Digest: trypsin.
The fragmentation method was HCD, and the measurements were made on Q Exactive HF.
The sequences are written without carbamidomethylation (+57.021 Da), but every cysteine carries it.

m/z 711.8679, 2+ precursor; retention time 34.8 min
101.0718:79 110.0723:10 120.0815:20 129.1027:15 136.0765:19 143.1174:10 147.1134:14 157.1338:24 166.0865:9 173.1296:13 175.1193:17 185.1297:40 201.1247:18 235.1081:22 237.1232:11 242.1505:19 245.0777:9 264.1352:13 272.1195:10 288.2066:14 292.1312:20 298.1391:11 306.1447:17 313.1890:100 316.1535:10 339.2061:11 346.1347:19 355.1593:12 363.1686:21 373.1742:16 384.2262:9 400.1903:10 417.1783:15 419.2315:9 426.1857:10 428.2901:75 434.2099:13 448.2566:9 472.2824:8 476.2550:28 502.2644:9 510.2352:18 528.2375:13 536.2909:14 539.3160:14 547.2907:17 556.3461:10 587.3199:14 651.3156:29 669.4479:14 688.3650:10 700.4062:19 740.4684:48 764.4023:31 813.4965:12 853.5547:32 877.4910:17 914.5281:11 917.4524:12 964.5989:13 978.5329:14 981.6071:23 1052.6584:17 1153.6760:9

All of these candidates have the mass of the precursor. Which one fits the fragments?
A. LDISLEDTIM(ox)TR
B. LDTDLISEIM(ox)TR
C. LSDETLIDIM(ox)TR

Answer: C (LSDETLIDIM(ox)TR). Count the b and y ions that match: 2 for A, 4 for B and 8 for C.

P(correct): 99%
Marked peaks: 173.1296 -> a2+ | 175.1193 -> y1+ | 201.1247 -> b2+ | 298.1391 -> b3-H2O+ | 316.1535 -> b3+ | 528.2375 -> b5-H2O+ | 536.2909 -> y4+ | 587.3199 -> y5-CH4SO+ | 651.3156 -> y5+ | 700.4062 -> y6-CH4SO+ | 764.4023 -> y6+ | 877.4910 -> y7+ | 978.5329 -> y8+